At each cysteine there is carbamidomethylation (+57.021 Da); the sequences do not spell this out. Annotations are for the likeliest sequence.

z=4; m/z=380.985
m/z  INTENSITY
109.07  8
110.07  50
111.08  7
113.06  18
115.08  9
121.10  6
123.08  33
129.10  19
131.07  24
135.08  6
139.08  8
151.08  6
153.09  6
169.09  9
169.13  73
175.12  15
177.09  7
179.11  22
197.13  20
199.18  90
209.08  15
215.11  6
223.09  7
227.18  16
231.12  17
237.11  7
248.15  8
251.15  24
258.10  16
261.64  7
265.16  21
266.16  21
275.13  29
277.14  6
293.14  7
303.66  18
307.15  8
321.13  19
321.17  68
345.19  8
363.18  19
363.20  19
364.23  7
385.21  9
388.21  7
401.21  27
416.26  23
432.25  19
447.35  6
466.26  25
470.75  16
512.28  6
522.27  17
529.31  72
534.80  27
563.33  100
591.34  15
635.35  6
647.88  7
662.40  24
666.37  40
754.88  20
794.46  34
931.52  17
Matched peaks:
| m/z | ion |
|---|---|
| 432.25 | y3+ |
| 529.31 | y4+ |
| 265.16 | y4++ |
| 666.37 | y5+ |
| 794.46 | y6+ |
| 931.52 | y7+ |
| 466.26 | y7++ |
| 534.80 | y8++ |
| 591.34 | y9++ |
| 647.88 | y10++ |
| 227.18 | b2+ |
| 364.23 | b6++ |
| 129.10 | y1-H2O+ |
| 512.28 | y4-NH3+ |
| 199.18 | a2+ |
| 388.21 | internal LHH |
| 110.07 | imm H |
Best hit: LILLHHKHPERK
Estimated probability: 99%
Modifications: none; Elemental formula: C70H117N23O15; Calculated monoisotopic mass: 1519.9100 Da; Bond coverage: 8 of 11; Source protein: AT-rich interactive domain-containing protein 1A (ARID1A, O14497); Protein positions: 2014-2025; Organism: Homo sapiens; Precursor neutral mass: 1519.911 Da; Residues the ladder does not order: E10-K12

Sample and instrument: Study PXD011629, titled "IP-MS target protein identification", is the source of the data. Recorded for this sample: material: SDS-PAGE gel band of immunoprecipitate; treatment: immunoprecipitation with monoclonal antibody; extract: antibody pull-down, in-gel digest. Protease: trypsin. The experiment used HCD for fragmentation.